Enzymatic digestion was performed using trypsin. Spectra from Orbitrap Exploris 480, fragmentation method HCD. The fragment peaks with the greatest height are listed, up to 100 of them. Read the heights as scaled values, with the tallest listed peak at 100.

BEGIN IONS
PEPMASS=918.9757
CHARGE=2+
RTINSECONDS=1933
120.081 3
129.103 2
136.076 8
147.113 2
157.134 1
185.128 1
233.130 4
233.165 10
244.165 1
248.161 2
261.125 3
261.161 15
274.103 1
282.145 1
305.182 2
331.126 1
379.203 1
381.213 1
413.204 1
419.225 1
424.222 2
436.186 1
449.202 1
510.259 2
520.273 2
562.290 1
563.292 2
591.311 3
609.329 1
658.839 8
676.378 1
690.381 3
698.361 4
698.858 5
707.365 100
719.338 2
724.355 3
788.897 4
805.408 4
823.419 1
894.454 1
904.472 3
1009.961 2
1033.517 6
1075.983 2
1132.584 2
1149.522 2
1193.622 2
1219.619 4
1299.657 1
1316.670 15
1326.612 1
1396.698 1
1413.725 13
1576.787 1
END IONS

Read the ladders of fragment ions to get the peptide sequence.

The precursor at m/z 918.9757, charge 2+, has a neutral mass of 1835.937 Da.

y series from the C-terminal end, starting value H2O + H+ (19.018):
y1 147.113: +128.095 = K
y2 248.161: +101.048 = T
y3 305.182: +57.021 = G
y4 419.225: +114.043 = N
y5 520.273: +101.048 = T
y6 591.311: +71.038 = A
y7 690.381: +99.070 = V
y8 805.408: +115.027 = D
y9 904.472: +99.064 = V
y10 1033.517: +129.045 = E
y11 1132.584: +99.067 = V
y12 1219.619: +87.035 = S
y13 1316.670: +97.051 = P
y14 1413.725: +97.055 = P
y15 1576.787: +163.062 = Y
MH+ minus the last y ion: 260.16 = possibly F + L/I (order not shown)

b ions, from the N-terminus, starting at a proton (1.007):
b2 261.161: +260.154 = possibly F + L/I (order not shown)
b3 424.222: +163.061 = Y

That gives [gap 260.154]YPPSVEVDVATNGTK; these steps do not settle the rest.

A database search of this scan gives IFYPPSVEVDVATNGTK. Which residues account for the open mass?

IF weighs 260.152, for the gap of 260.154.
Calculated mass 1835.931 Da; observed 1835.937 Da.

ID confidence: very strong, 99%
Fragment ions:
  120.081 imm. F
  129.103 y(1)-H2O
  136.076 imm. Y
  147.113 y(1)
  233.130 internal-YP-CO
  233.165 a(2)
  248.161 y(2)
  261.125 internal-YP
  261.161 b(2)
  282.145 internal-PPS
  305.182 y(3)
  381.213 internal-PPSV
  413.204 internal-PSVE
  419.225 y(4)
  424.222 b(3)
  510.259 internal-PPSVE
  520.273 y(5)
  591.311 y(6)
  609.329 internal-PPSVEV
  658.839 y(13)^2
  690.381 y(7)
  698.361 y(14)-H2O^2
  698.858 y(14)-NH3^2
  707.365 y(14)^2
  788.897 y(15)^2
  805.408 y(8)
  904.472 y(9)
  1033.517 y(10)
  1132.584 y(11)
  1219.619 y(12)
  1299.657 b(12)-H2O
  1316.670 y(13)
  1396.698 y(14)-NH3
  1413.725 y(14)
  1576.787 y(15)